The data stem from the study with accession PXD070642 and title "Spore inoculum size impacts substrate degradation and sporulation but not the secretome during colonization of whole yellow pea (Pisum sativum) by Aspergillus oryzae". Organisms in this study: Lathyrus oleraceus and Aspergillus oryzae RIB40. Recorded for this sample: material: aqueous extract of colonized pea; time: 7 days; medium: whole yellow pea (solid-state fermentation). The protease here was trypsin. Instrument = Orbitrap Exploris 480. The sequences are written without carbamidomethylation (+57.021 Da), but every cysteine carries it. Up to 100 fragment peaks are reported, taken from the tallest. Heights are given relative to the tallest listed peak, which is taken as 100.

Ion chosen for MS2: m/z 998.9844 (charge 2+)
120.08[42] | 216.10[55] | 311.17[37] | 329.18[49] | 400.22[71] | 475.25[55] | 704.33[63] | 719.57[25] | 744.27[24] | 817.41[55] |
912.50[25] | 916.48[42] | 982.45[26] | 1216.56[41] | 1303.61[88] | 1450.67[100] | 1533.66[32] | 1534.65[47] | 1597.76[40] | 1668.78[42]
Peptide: NTLAFFSGNEVINDGPSSK, probability 99%
PTMs: none
Chemical formula: C87H133N23O31
Mass error: +0.2 ppm
Matched intensity: 81%
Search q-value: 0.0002
Species: Aspergillus oryzae
Peak identities: 120.08 = imm F; 216.10 = b(2); 311.17 = b(3)-H2O; 329.18 = b(3); 400.22 = b(4); 475.25 = y(5); 704.33 = y(7); 817.41 = y(8); 916.48 = y(9); 1216.56 = y(12); 1303.61 = y(13); 1450.67 = y(14); 1597.76 = y(15); 1668.78 = y(16)